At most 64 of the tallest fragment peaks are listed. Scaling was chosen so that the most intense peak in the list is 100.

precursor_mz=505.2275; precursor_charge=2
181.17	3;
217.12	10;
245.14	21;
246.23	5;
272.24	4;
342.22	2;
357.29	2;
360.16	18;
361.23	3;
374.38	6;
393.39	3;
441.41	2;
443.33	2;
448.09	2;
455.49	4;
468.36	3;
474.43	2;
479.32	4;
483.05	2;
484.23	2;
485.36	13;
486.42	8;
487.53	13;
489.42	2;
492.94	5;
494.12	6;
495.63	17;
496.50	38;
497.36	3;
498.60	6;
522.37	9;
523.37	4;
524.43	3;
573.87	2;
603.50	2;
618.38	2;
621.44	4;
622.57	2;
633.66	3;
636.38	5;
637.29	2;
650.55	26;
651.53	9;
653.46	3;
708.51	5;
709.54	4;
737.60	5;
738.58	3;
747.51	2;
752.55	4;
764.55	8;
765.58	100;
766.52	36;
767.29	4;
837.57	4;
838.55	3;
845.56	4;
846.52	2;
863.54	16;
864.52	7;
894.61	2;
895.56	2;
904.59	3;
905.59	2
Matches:
1. DEDFEQVK, secure, 99%
Chemical formula: C43H64N10O18
Calculated monoisotopic mass: 1008.4400 Da
Observed mass: 1008.440 Da
Order not shown by the fragments: D1-E2, F4-E5
Assignments: 374.38 is y(3) +QVK, 650.55 is y(5) +FE, 765.58 is y(6) +D, 245.14 is b(2) +DE, 360.16 is b(3) +D, 636.38 is b(5) +FE, 764.55 is b(6) +Q, 863.54 is b(7) +V, 357.29 is y(3)-NH3, 485.36 is y(4)-H2O, 342.22 is b(3)-H2O, 489.42 is b(4)-H2O, 618.38 is b(5)-H2O, 845.56 is b(7)-H2O, 217.12 is a(2), 496.50 is precursor-H2O++, 361.23 is b(3) iso1, 637.29 is b(5) iso1, 651.53 is y(5) iso1, 766.52 is y(6) iso1, 864.52 is b(7) iso1

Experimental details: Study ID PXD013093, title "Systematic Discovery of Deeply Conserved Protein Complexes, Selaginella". Sample: Selaginella moellendorffii. Experimental condition: run type: fraction series; material: green tissue; extract: native protein extract, size exclusion chromatography; fraction: SEC fraction 23. Proteolysis: trypsin. Instrument of acquisition: Orbitrap Fusion Lumos. Fragment masses are of low resolution, good to about 0.5 m/z.